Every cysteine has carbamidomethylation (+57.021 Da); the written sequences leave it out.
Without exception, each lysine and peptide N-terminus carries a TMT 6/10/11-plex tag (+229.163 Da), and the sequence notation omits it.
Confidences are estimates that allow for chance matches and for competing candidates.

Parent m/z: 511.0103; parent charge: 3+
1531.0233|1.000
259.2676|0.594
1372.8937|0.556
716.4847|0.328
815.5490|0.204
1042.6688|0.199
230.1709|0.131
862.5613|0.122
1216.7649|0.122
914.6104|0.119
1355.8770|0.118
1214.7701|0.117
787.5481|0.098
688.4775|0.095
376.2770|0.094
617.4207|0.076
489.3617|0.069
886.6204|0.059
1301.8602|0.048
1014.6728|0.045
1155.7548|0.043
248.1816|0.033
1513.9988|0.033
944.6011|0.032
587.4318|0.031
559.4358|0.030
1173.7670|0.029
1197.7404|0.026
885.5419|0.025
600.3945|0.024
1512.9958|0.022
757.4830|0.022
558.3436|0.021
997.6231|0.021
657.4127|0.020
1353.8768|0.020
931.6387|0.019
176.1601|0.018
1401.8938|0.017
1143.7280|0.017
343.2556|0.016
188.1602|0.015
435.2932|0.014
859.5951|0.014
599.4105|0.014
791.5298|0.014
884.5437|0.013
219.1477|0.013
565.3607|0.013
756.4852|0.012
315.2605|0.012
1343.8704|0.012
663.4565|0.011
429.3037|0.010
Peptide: KEVVQLK
Match probability: 99%
Modifications: only the fixed ones | Elemental formula: C62[13C]12H130N13[15N]3O17 | Calculated mass: 1530.0113 Da | Precursor mass error: -1.5 ppm | Share of listed intensity explained: 48% | Bonds covered: 5 of 6 | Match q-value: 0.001 | Organism: Bacillus subtilis | Residues the ladder does not order: E2-V3
Labelled peaks: tag ion (230.1709), y1 (376.2770), y2 (489.3617), a1 (559.4358), b1 (587.4318), y3-H2O (599.4105), y3-NH3 (600.3945), y3 (617.4207), a2 (688.4775), a3 (787.5481), b3 (815.5490), a4 (886.6204), b4 (914.6104), y6 (944.6011), a5 (1014.6728), b5 (1042.6688), b6 (1155.7548), precursor (1531.0233)

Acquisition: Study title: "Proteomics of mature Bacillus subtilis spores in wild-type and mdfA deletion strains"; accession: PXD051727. Source species: Bacillus subtilis PY79. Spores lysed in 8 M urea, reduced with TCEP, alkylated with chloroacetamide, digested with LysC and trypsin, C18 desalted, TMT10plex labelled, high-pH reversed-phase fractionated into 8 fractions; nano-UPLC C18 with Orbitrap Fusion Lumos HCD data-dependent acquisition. The sample: strain: PY79; material: mature spores; extract: high pH reversed-phase peptide fraction; fraction: 7. The digestion used trypsin.